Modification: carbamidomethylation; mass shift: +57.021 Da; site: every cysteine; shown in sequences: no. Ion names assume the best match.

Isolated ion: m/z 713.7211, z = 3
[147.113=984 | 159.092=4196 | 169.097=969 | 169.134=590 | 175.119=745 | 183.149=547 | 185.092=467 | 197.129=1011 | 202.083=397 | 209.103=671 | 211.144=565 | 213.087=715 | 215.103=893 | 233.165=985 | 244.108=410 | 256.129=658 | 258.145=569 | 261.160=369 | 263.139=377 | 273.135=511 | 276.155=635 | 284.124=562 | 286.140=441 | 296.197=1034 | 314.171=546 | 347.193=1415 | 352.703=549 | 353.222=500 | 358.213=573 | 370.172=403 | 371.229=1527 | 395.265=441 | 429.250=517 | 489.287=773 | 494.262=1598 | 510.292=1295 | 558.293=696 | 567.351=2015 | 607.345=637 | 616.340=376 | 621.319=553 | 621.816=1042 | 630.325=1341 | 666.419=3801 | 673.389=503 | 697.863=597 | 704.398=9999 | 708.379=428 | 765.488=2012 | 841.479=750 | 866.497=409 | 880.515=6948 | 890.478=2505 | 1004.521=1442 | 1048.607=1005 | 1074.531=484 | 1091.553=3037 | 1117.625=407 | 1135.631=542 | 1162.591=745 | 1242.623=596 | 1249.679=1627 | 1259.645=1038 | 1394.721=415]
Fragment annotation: 147.113 is y1, 276.155 is y2, 347.193 is y3, 494.262 is y4, 607.345 is y5, 704.398 is y6, 352.703 is y6²⁺, 890.478 is y7, 1004.521 is y8, 1091.553 is y9, 1162.591 is y10, 1259.645 is y11, 630.325 is y11²⁺, 371.229 is b3, 567.351 is b5, 666.419 is b6, 765.488 is b7, 880.515 is b8, 489.287 is b9²⁺, 1048.607 is b10, 1135.631 is b11, 1249.679 is b12, 258.145 is y2-H2O, 1074.531 is y9-NH3, 1242.623 is y11-NH3, 621.319 is y11-H2O²⁺, 621.816 is y11-NH3²⁺, 353.222 is b3-H2O, 1117.625 is b11-H2O, 616.340 is b12-H2O²⁺, 169.097 is internal-PA, 169.134 is internal-PV-CO, 183.149 is internal-PL-CO, 185.092 is internal-DP-CO, 197.129 is internal-PV, 202.083 is internal-SN, 211.144 is internal-PL, 213.087 is internal-DP, 215.103 is internal-VD, 233.165 is internal-LF-CO, 256.129 is internal-PAS, 261.160 is internal-LF, 284.124 is internal-DPA, 296.197 is internal-PVV, 314.171 is internal-VVD, 358.213 is internal-PLF, 370.172 is internal-PASN, 395.265 is internal-PVVV, 429.250 is internal-PLFA, 510.292 is internal-PVVVD, 558.293 is internal-PLFAE, 159.092 is Imm-W
Candidate sequences: {"KLEPVVVDPASNWPLFAEK": "99%"}
Chemical formula: C101H155N23O28; Error: +0.1 ppm; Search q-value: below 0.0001; Measured neutral mass: 2138.141 Da

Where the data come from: Sample organism: Cupriavidus necator H16. Bead-beating lysis in urea/TEAB, DTT reduction, chloroacetamide alkylation, Lys-C and trypsin digestion, SPE cleanup; nanoLC C18 (50 cm) 90 min gradient on Q Exactive HF, data-dependent top-8 acquisition, label-free. Experimental condition: strain: H16 (DSM 428); genome: GCA_000009285.2; material: whole cells; setting: chemostat steady state; medium: minimal medium, ammonium limitation (fructose carbon source); dilution rate: 0.25 per hour. Peptides were generated by digestion with trypsin. Spectra were acquired by HCD fragmentation; the instrument was Q Exactive HF.